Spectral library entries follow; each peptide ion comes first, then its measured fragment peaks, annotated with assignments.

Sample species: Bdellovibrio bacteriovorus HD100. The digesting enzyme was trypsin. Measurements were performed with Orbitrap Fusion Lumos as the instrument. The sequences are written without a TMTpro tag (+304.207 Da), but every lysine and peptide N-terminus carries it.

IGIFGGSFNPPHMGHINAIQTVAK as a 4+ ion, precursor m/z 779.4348
120.080(30.3) <imm(F)>
212.102(5.1) <internal-NP>
226.822(36.3)
229.155(5.4)
230.170(11.0)
233.180(4.5)
262.118(7.5) <internal-FN>
305.214(14.4) <whole tag>
323.225(6.6)
349.150(4.7) <internal-SFN>
368.239(10.1)
388.288(6.8)
390.303(11.9) <a1>
396.749(10.7)
416.763(8.8) <y5-H2O²⁺>
418.298(24.6) <b1>
442.712(14.7)
451.319(57.1) <y1>
475.321(12.7) <b2>
478.231(16.6)
508.342(11.0)
517.365(7.7)
518.369(8.4)
522.356(100.0) <y2>
533.308(5.0)
575.392(4.5)
576.368(5.1)
588.403(42.0) <b3>
601.333(7.1)
621.425(35.6) <y3>
657.292(5.9) <internal-PPHMGH>
672.925(6.2)
689.020(7.3)
694.464(8.0)
694.696(22.4)
718.039(7.4) <b18³⁺>
718.377(12.3) <b18³⁺ 13C>
722.469(49.4) <y4>
735.474(19.6) <b4>
792.494(9.6) <b5>
805.978(8.5)
826.440(6.2)
832.516(5.8) <y5-H2O>
833.505(9.8) <y5-NH3>
849.515(13.7) <b6>
850.529(16.9) <y5>
884.416(8.3)
918.529(14.1) <b7-H2O>
927.474(12.4) <b15²⁺>
927.979(15.6) <b15²⁺ 13C>
936.545(22.5) <b7>
955.460(12.5)
960.037(7.0)
984.522(8.1)
1041.039(4.1) <b17²⁺>
1041.541(9.3) <b17²⁺ 13C>
1068.542(4.6)
1069.535(5.2)
1076.553(4.0) <b18²⁺>
1077.056(13.1)
1083.616(6.4) <b8>
1133.603(7.9) <y18²⁺>
1197.656(20.2) <b9>
2981.600(7.9)
Match probability: 0.99

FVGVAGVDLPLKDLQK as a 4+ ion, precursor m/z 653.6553
200.139(1.9)
201.124(2.8)
211.144(2.3) <internal-LP>
215.102(2.9) <internal-VD>
226.822(11.7)
228.134(4.1) <internal-GVA>
230.170(6.0)
232.177(2.4)
272.124(11.8) <internal-GVD>
305.214(9.8) <whole tag>
322.227(5.4)
343.161(16.7) <internal-AGVD>
354.224(19.0)
379.740(15.8)
388.287(10.1)
389.743(20.3)
407.235(6.5)
418.253(12.3)
422.284(6.6)
424.287(4.4) <a1>
440.259(3.7)
451.320(26.3) <y1>
452.284(19.9) <b1>
483.980(16.8) <y7³⁺>
501.632(5.7)
508.340(4.1)
548.337(5.3) <internal-KD>
551.351(17.3) <b2>
561.367(3.1) <y2-H2O>
562.351(8.8) <y2-NH3>
574.390(3.5)
579.378(30.0) <y2>
608.372(74.7) <b3>
620.399(16.2) <y5²⁺>
643.445(8.0) <internal-PLK>
661.420(5.1) <internal-LKD>
676.941(9.0) <y6²⁺>
679.444(11.1) <a4>
692.462(14.1) <y3>
707.440(64.9) <b4>
725.468(100.0) <y7²⁺>
758.472(19.5) <internal-PLKD>
778.478(28.8) <b5>
782.010(13.1) <y8²⁺>
807.489(16.7) <y4>
835.499(53.0) <b6>
839.522(15.9) <y9²⁺>
871.557(9.0) <internal-PLKDL>
917.568(5.5) <y11²⁺>
934.569(4.7) <b7>
961.078(1.9)
986.588(2.4)
999.616(4.1) <internal-PLKDLQ>
1017.624(1.6)
1049.594(35.3) <b8>
1162.679(4.3) <b9>
1288.798(6.1)
1289.791(7.8)
1290.792(10.2)
1291.797(10.3)
1517.912(1.6)
1518.906(2.1)
1520.918(1.7)
1522.909(1.6)
Match probability: 0.99

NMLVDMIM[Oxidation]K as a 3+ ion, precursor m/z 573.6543
120.081(10.4)
213.219(3.0)
215.102(6.1) <internal-VD>
217.137(4.9)
219.079(4.2)
226.821(69.7)
230.170(7.0)
267.681(6.7) <y2-CH4SO²⁺>
299.681(9.9) <y2²⁺>
305.214(12.7) <whole tag>
306.333(3.4)
308.149(3.5)
324.223(6.2) <y3-CH4SO²⁺>
332.195(11.6)
356.221(6.2) <y3²⁺>
386.743(7.0)
388.288(7.0)
418.299(4.1)
419.255(29.0) <b1>
447.601(3.4)
450.319(3.3)
451.319(59.3) <y1>
463.112(3.1)
477.081(4.2)
507.333(5.9)
522.301(10.8) <a2>
534.355(59.9) <y2-CH4SO>
549.294(4.7)
550.295(85.4) <b2>
550.346(6.1)
564.402(4.7)
598.352(52.5) <y2>
603.378(11.1)
635.386(5.7) <a3>
639.349(4.2)
647.440(12.1) <y3-CH4SO>
662.371(3.7)
663.380(59.9) <b3>
691.857(5.1)
711.438(11.2) <y3>
745.368(4.2)
747.424(4.2)
762.445(14.5) <b4>
860.457(4.3)
876.478(6.6)
877.474(100.0) <b5>
900.548(4.0)
901.539(6.9)
1008.514(21.8) <b6>
Match probability: 0.99

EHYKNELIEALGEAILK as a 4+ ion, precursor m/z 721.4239
211.702(4.5)
226.810(13.4)
226.826(100.0)
243.415(6.0)
305.214(10.3) <whole tag>
387.745(4.4)
388.287(9.5)
400.888(4.8)
408.250(11.2)
433.276(6.3)
450.320(6.7)
451.319(78.5) <y1>
465.293(6.6)
470.594(38.7) <b6³⁺>
477.075(7.5)
499.293(7.4)
508.288(31.3) <b7³⁺>
545.984(13.5) <b8³⁺>
546.318(16.1) <b8³⁺ 13C>
556.821(13.8)
564.404(58.2) <y2>
565.332(15.3)
588.998(37.5) <b9³⁺>
612.677(36.2) <b10³⁺>
636.369(9.9)
659.269(5.2)
677.491(11.5) <y3>
692.462(17.1)
705.385(8.1) <b6²⁺>
705.886(14.2)
712.727(9.8)
715.733(8.0)
745.456(8.0)
761.929(17.4) <b7²⁺>
798.468(7.3)
807.490(20.6)
818.470(10.1) <b8²⁺>
883.000(9.2) <b9²⁺>
918.508(10.8) <b10²⁺>
920.571(9.5)
975.562(9.6)
1004.061(9.4)
1068.589(7.2)
1095.162(5.1)
1440.198(5.2)
2340.146(8.9)
2794.110(5.8)
Match probability: 0.99